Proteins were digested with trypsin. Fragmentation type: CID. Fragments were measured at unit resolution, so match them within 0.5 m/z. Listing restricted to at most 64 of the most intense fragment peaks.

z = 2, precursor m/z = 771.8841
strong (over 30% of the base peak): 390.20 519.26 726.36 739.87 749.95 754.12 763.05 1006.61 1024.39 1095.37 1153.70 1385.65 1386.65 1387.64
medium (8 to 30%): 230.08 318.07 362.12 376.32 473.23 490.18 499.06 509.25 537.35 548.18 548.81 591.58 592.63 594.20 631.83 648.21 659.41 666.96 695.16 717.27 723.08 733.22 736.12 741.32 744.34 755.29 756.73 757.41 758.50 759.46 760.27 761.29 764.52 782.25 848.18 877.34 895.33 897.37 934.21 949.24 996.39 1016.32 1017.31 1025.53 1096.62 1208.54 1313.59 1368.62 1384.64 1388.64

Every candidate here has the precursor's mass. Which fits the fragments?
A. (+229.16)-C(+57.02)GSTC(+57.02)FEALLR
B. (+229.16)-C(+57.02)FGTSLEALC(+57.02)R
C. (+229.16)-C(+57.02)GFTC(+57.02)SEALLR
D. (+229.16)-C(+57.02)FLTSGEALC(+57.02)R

Candidate B, (+229.16)-C(+57.02)FGTSLEALC(+57.02)R.

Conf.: 0.99
Fragment ions:
763.05,prec-H2O^2
519.26,y4
1024.39,b7
1153.70,y10
1006.61,y9
1095.37,b8
390.20,b1
895.33,b6
1208.54,b9
362.12,a1
782.25,b5
537.35,b2
848.18,y7
695.16,b4
1025.53,b7 isotope
594.20,b3
648.21,y5
509.25,a2
318.07,y2-NH3
1368.62,b10
949.24,y8
877.34,b6-H2O
744.34,y6-NH3